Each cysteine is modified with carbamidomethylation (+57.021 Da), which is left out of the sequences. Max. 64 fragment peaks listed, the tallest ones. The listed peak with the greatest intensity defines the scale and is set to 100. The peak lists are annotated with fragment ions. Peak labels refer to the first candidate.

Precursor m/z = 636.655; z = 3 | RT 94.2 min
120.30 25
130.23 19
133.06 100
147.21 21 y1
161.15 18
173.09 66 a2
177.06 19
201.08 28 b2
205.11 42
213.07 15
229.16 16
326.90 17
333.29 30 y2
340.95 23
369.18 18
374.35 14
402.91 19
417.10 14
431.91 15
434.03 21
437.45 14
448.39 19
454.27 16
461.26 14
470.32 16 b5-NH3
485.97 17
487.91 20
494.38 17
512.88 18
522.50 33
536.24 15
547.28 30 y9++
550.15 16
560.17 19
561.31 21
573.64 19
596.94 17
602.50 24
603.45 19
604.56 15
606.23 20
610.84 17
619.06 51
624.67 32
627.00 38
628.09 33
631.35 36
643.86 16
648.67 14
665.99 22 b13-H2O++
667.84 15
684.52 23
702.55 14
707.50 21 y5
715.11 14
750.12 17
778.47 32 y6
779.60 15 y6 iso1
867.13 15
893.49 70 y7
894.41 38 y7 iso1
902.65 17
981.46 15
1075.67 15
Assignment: SLQASVDNSLDAFNLWK
Confidence: high, 99%
Calculated mass: 1906.9425 Da
Cleavages seen: 7 of 16
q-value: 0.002
Measured neutral mass: 1906.943 Da
Residues the ladder does not order: S1-L2, Q3-N8, S9-L10, F13-L15

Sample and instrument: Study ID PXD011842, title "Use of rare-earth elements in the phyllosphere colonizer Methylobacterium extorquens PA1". This sample is of Methylorubrum extorquens PA1 origin. The sample: strain: PA1; material: bacterial cells; setting: in planta (Arabidopsis thaliana phyllosphere). Protein digestion was performed with trypsin. Note that the data were acquired on Orbitrap Fusion with HCD fragmentation. Fragment masses are of low resolution, good to about 0.5 m/z.